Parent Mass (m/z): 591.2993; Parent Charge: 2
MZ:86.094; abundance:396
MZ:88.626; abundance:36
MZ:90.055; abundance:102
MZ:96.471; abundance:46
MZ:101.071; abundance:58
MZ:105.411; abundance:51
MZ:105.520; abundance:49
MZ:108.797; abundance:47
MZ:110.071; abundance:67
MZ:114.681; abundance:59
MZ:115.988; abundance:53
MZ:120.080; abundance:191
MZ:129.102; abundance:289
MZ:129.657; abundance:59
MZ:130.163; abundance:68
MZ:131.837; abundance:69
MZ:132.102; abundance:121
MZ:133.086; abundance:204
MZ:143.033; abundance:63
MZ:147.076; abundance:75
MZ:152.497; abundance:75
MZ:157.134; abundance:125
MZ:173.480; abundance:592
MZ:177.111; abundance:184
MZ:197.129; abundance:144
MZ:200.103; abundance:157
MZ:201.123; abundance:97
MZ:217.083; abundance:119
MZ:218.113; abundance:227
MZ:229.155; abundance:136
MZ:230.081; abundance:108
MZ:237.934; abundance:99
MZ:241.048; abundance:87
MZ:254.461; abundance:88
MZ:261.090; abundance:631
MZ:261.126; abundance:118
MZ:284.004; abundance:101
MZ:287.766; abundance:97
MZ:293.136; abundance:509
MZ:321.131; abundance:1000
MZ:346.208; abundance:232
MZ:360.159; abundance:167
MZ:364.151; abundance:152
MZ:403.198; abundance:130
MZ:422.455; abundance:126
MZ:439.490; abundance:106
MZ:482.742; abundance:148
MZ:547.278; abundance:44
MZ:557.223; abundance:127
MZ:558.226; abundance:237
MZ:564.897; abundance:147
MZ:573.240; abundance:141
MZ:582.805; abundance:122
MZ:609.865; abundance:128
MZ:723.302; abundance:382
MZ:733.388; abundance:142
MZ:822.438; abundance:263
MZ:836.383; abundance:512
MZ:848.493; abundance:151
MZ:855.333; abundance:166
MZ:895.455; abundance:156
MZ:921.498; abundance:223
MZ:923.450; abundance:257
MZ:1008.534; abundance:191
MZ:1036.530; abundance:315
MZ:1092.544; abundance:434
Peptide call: [+42.0106]-AM[+15.9949]VSEFLKQA
Conf.: 0.99
PTMs: acetylation on the N-terminus and oxidation on M2; Chemical formula: C52H84N12O17S; Precursor error: +3.6 ppm; Explained intensity: 38%; Cleavages seen: 6 of 9; Organism: Homo sapiens; Measured neutral mass: 1180.584 Da; Residues whose order the peaks leave open: A1-M2, S4-F6
Peak labels:
* 261.090 = b2
* 836.383 = b7
* 1092.544 = b9
* 86.094 = L/I immonium
* 723.302 = b6
* 822.438 = y7
* 558.226 = b5-H2O
* 346.208 = y3
* 218.113 = y2
* 921.498 = y8
* 120.080 = F immonium
* 360.159 = b3
* 200.103 = y2-H2O
* 364.151 = internal SEF
* 482.742 = b8^2+
* 90.055 = y1
* 101.071 = Q immonium

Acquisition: Sample source (organism): Homo sapiens. Recorded for this sample: run type: fraction series; strain: SK-N-MC expressing HLA-A*02:01; material: cells; health: Ewing sarcoma; treatment: untreated; extract: HLA class I peptides (bb7.2 immunoprecipitation); fraction: 1. Measurement was carried out with no protease digestion. The measurements were made on Orbitrap Fusion.